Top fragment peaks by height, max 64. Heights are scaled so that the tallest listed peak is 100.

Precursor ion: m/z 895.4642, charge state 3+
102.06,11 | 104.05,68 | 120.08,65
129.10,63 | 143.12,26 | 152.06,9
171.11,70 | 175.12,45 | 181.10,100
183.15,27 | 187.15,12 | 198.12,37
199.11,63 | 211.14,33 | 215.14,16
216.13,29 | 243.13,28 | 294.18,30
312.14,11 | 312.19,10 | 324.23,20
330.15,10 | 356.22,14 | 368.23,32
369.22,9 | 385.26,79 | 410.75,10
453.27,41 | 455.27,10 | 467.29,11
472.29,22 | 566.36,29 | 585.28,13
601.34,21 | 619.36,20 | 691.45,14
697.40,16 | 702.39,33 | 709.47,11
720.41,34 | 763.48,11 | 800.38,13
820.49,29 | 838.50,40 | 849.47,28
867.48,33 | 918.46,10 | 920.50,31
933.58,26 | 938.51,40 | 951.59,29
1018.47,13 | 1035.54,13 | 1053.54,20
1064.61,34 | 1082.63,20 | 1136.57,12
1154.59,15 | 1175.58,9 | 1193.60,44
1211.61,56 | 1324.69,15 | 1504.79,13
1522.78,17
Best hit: GLSKPLLELMPT(ph)LGTDAFTFSPIR
Certainty: moderate, 70%
Runners-up: GLS(ph)KPLLELMPTLGTDAFTFSPIR, very weak, 25%
Source protein: Thiamine thiazole synthase (NCU06110, Q1K6I4)
Organism: Neurospora crassa
Observed mass: 2683.371 Da
Fragment matches for the first candidate: [(102.06, "imm E"), (104.05, "imm M"), (120.08, "imm F"), (143.12, "a_2"), (171.11, "b_2"), (175.12, "y_1"), (183.15, "PL-CO internal"), (198.12, "SK-H2O internal"), (211.14, "PL internal"), (215.14, "LE-CO internal"), (216.13, "SK internal"), (243.13, "LE internal"), (324.23, "PLL internal"), (356.22, "LLE internal"), (368.23, "b_4-H2O"), (385.26, "y_3"), (410.75, "b_8-H2O²⁺"), (453.27, "PLLE internal"), (455.27, "y_4-NH3"), (467.29, "b_9-H2O²⁺"), (472.29, "y_4"), (566.36, "PLLEL internal"), (601.34, "y_5-H2O"), (619.36, "y_5"), (691.45, "b_7-H2O"), (697.40, "PLLELM internal"), (702.39, "y_6-H2O"), (709.47, "b_7"), (720.41, "y_6"), (820.49, "b_8-H2O"), (838.50, "b_8"), (849.47, "y_7-H2O"), (867.48, "y_7"), (920.50, "y_8-H2O"), (933.58, "b_9-H2O"), (938.51, "y_8"), (951.59, "b_9"), (1035.54, "y_9-H2O"), (1053.54, "y_9"), (1064.61, "b_10-H2O"), (1082.63, "b_10"), (1136.57, "y_10-H2O"), (1154.59, "y_10"), (1193.60, "y_11-H2O"), (1211.61, "y_11"), (1324.69, "y_12"), (1504.79, "y_14-H3PO4")]

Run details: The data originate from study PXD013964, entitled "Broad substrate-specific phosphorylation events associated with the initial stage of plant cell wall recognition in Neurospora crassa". The sample analysed here came from Neurospora crassa. Sample conditions: strain: FGSC 2489; genotype: wild type; medium: Vogel's salts, pre-grown on 2% sucrose; treatment: D-galacturonic acid + L-rhamnose; dose: 1 mM each; time: 2 minute; extract: IMAC phosphopeptide enrichment. The sample was digested using trypsin. Mass spectrometer: Q Exactive.